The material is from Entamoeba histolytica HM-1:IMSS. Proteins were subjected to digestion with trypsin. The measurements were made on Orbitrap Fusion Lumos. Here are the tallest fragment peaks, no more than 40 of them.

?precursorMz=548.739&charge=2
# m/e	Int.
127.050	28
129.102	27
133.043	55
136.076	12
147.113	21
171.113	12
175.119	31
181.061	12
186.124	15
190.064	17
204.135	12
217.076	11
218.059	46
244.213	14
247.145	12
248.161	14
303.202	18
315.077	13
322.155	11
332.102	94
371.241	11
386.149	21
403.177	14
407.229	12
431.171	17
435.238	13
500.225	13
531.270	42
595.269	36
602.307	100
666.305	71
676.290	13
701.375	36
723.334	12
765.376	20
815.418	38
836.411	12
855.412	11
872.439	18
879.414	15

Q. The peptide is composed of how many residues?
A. 9 residues.

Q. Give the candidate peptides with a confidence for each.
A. C[+57.0215]GNVAC[+57.0215]IM[+15.9949]R
ID confidence: 0.99
Competing matches: none found

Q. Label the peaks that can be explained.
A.
  175.12 y1
  322.16 y2
  435.24 y3
  595.27 y4
  666.31 y5
  765.38 y6
  879.41 y7
  218.06 b2
  332.10 b3
  431.17 b4
  371.24 y3-64
  531.27 y4-64
  602.31 y5-64
  701.38 y6-64
  815.42 y7-64
  872.44 y8-64
  315.08 b3-17
  133.04 a1
  190.06 a2
  403.18 a4
  171.11 int(VA)

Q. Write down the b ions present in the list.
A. b2, b3 and b4.

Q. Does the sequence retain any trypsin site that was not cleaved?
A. None were missed.